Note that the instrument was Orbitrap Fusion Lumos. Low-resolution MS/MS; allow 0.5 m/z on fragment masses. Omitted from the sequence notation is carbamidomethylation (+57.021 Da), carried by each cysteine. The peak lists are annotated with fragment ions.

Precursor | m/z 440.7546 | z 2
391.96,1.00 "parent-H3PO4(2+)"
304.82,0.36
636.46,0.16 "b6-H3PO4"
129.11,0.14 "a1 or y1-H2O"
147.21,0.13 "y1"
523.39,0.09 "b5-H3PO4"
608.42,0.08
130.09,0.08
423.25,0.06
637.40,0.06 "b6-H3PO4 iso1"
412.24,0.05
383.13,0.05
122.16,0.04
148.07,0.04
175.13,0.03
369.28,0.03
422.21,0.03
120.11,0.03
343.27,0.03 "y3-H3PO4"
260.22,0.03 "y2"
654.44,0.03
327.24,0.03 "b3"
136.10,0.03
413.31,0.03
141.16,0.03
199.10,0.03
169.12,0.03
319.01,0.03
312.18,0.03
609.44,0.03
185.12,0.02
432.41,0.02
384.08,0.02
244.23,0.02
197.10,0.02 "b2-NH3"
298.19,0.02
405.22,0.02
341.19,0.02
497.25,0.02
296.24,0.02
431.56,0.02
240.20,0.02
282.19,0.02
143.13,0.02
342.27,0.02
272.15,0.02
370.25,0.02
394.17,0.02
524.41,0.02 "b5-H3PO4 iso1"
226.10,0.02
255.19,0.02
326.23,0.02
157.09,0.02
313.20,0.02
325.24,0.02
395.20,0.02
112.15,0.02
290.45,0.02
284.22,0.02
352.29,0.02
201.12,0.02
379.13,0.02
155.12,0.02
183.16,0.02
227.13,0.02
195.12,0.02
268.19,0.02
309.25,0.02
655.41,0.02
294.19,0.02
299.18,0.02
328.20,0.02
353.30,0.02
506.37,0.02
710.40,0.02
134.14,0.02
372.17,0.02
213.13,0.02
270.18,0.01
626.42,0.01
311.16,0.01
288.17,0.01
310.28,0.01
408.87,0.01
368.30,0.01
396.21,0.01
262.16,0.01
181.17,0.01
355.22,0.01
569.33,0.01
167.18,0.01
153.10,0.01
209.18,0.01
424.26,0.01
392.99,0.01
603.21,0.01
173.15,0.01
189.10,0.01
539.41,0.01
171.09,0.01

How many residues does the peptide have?
7 residues long.

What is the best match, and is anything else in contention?
1. RGILT[Phospho]LK (confident)